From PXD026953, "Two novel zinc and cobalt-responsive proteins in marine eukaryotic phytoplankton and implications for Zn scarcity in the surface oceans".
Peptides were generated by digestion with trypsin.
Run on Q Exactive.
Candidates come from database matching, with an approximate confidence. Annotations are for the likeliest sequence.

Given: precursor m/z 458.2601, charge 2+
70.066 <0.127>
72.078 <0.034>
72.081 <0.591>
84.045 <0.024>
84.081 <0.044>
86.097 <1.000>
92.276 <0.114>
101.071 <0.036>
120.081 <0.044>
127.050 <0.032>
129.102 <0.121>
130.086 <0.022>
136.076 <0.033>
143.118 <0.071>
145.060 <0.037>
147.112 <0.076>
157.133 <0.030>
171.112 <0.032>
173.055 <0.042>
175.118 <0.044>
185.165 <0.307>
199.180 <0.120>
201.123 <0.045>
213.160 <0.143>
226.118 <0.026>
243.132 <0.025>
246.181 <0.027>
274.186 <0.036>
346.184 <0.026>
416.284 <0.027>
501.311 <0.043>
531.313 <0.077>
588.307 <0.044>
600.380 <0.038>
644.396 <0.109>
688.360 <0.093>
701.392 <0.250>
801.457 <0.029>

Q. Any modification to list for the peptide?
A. No, there is none to report.

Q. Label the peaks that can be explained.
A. 147.112 = y1 +K, 246.181 = y2 +V, 416.284 = y4 +GI, 531.313 = y5 +D, 644.396 = y6 +I, 173.055 = b2 +GD, 129.102 = y1-H2O, 130.086 = y1-NH3, 145.060 = a2, 143.118 = GI-CO internal, 171.112 = GI internal, 185.165 = VI-CO internal, 213.160 = VI internal, 72.081 = immonium V, 84.081 = immonium K-NH3, 86.097 = immonium L/I

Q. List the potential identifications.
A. GDVIDGIVK
Match confidence: very high, 99%

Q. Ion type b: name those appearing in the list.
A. b2.